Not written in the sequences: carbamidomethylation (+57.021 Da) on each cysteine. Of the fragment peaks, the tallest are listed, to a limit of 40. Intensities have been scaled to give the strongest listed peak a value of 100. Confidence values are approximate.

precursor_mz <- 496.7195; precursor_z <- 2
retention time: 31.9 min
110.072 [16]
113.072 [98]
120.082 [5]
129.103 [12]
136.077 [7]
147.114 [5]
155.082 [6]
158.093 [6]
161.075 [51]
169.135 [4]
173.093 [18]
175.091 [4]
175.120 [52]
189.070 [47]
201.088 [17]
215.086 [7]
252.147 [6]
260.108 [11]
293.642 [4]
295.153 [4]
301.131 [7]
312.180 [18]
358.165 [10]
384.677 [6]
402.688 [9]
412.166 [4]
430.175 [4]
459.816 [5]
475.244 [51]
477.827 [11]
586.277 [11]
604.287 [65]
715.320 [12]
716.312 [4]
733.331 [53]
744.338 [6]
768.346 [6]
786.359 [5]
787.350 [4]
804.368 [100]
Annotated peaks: 175.120 (y1), 312.180 (y2), 475.244 (y3), 604.287 (y4), 733.331 (y5), 804.368 (y6), 402.688 (y6^2), 189.070 (b2), 260.108 (b3), 158.093 (y1-NH3), 295.153 (y2-NH3), 586.277 (y4-H2O), 293.642 (y4-H2O^2), 715.320 (y5-H2O), 358.165 (y5-H2O^2), 786.359 (y6-H2O), 161.075 (a2), 173.093 (int AE-CO), 201.088 (int AE), 301.131 (int YH), 412.166 (int EYH-H2O), 430.175 (int EYH), 110.072 (H immonium), 136.077 (Y immonium)
Candidates: {"GMAEEYHR": 0.99}
PTMs: none | Theoretical neutral mass: 991.4182 Da | Error: +6.3 ppm | Bond coverage: 6 of 7 | Organism: Homo sapiens | Order not fixed by the main ion series: G1-M2

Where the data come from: The sample was taken from Homo sapiens. The method of fragmentation was HCD.